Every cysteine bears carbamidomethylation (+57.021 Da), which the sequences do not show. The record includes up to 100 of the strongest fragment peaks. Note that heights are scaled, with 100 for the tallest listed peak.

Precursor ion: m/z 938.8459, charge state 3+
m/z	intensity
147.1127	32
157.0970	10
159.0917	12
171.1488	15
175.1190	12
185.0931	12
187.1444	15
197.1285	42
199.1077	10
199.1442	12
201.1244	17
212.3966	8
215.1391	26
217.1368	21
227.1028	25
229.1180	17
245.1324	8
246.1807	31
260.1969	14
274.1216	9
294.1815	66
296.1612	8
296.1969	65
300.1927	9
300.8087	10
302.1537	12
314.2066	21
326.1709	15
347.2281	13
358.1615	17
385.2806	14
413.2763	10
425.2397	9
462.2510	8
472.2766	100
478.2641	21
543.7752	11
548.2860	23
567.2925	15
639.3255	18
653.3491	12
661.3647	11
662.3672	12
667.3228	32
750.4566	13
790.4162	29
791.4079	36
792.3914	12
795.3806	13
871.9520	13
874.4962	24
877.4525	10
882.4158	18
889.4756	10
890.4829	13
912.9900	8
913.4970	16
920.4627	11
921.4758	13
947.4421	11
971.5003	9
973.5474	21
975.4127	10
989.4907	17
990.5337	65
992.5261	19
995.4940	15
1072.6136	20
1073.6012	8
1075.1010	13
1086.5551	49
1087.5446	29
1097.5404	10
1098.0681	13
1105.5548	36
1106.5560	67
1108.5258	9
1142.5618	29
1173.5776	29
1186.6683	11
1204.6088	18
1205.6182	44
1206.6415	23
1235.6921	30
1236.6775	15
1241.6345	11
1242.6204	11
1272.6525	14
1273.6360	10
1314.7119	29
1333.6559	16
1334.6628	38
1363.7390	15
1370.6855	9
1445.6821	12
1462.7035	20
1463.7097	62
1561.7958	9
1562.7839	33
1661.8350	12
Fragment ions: y1 147.1127, y2 246.1807, y4 472.2766, y8 874.4962, y9 973.5474, y10 1072.6136, y11 1235.6921, y12 1363.7390, y16++ 912.9900, b2 245.1324, b3 302.1537, b6 667.3228, b8 877.4525, b9 990.5337, b11 1186.6683, b12 1314.7119, b14++ 790.4162, b15++ 871.9520, b16++ 921.4758, b14-NH3 1562.7839, a2 217.1368, a6 639.3255, VVT internal 300.1927, PEV internal 326.1709, y16++ iso1 913.4970
Rank 1: MIGLDHPLIPVQHQYVVTSTIPEVK 0.99
PTMs: none
Precursor mass error: +0.3 ppm
Matched intensity: 30%
Backbone bonds with an ion: 15 of 24
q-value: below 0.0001
Residues whose order the peaks leave open: M1-I2, L4-H6, P7-L8, P10-V11, T18-I21, P22-E23

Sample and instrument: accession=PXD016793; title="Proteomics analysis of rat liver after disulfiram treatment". The sample was sourced from Rattus norvegicus. Conditions of this sample: strain: Sprague-Dawley; material: liver; treatment: none (standard diet alone); dose: 0 mg/kg body weight; medium: standard diet; time: 12 weeks. Digested with trypsin. Fragmentation: HCD; instrument: Q Exactive.